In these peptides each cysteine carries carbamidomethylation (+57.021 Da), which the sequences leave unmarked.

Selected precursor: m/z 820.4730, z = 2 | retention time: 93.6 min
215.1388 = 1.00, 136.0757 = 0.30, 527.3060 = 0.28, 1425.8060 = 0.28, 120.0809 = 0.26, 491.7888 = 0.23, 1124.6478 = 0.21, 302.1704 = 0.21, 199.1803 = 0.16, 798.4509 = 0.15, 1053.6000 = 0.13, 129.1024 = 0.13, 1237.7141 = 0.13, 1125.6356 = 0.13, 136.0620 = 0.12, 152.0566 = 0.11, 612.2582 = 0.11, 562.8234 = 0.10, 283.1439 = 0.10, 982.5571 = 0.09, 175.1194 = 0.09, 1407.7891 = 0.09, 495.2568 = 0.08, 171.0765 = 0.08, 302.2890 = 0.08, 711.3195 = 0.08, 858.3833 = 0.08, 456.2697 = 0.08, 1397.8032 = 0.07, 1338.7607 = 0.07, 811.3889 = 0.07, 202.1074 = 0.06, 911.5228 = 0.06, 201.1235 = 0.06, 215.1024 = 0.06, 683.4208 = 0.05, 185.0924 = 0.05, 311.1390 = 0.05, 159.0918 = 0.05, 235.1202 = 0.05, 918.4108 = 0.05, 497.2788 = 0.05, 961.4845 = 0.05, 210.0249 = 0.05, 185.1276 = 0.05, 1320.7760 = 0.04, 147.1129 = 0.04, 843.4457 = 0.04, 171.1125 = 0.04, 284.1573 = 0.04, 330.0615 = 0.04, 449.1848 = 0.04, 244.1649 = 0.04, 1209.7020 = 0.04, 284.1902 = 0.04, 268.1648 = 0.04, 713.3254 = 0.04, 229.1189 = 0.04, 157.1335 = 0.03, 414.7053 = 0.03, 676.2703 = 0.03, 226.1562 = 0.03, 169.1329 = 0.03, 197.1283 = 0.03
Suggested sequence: ARQTLIDLAAALTSPV
Conf.: 0.99
Molecular formula: C72H126N20O23; Monoisotopic mass: 1638.9305 Da; Precursor error: +0.6 ppm; Matched intensity: 55%; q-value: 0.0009; From protein: Peptide n-glycanase, putative (Esi_0144_0041, D7FKH8); Residues: 1319-1334; Protein's organism: Ectocarpus siliculosus; Neutral mass: 1638.931 Da; Order not fixed by the main ion series: A1-I6, P15-V16
Peaks accounted for:
mz,ion
157.1335,internal LA-CO
185.0924,internal SP
185.1276,internal LA
197.1283,y2-H2O+
201.1235,internal ID-CO
215.1388,y2+
229.1189,internal ID
284.1573,y3-H2O+
302.1704,y3+
456.2697,b8++
491.7888,b9++
527.3060,b10++
562.8234,b11++
683.4208,b6+
798.4509,b7+
911.5228,b8+
982.5571,b9+
1053.6000,b10+
1124.6478,b11+
1237.7141,b12+
1320.7760,b13-H2O+
1338.7607,b13+
1397.8032,a14+
1407.7891,b14-H2O+
1425.8060,b14+

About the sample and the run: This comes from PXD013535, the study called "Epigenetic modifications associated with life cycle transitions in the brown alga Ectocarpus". Sample: Ectocarpus siliculosus. Sample details: strain: Ec32; material: histones from isolated nuclei; extract: acid-extracted histones, SDS-PAGE gel band, protease digest. Proteins were cut into peptides with trypsin. Which instrument and fragmentation? Q Exactive HF-X and HCD.